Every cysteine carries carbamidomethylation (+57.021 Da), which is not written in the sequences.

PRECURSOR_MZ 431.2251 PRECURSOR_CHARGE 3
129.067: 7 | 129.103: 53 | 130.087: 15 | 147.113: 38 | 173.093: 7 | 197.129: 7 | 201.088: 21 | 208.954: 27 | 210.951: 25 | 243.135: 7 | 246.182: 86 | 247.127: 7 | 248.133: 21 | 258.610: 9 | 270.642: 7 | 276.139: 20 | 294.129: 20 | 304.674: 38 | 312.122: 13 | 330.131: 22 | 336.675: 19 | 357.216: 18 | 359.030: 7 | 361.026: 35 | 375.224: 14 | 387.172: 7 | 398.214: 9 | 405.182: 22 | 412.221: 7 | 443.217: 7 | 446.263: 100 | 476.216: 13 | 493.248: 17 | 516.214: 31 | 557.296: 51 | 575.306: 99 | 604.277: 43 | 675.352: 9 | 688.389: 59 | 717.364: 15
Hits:
#1 M(ox)KEAQLEAEVK [0.99]
Matched intensity: 74%
Bond coverage: 9 of 10
Protein match: Golgi-associated PDZ and coiled-coil motif-containing protein (GOPC, Q9HD26)
Location: 170-180
Residues the ladder does not order: M1-K2
Peak annotations:
ion	m/z
y4	446.263
y5	575.306
y2	246.182
y6	688.389
y1-H2O	129.103
y5-H2O	557.296
b5	604.277
y1	147.113
int. EAE	330.131
b3	405.182
int. EA	201.088
b2	276.139
b5-NH3++	294.129
y3-H2O	357.216
y1-NH3	130.087
b6	717.364
y3	375.224
int. EAE-H2O	312.122
b4	476.216
int. LE	243.135
int. LEAE	443.217
int. EA-CO	173.093
b3-H2O	387.172
b4-CH4SO	412.221

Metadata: The sample was sourced from Homo sapiens. The peptides come from proteins digested with trypsin. Frag. method: HCD.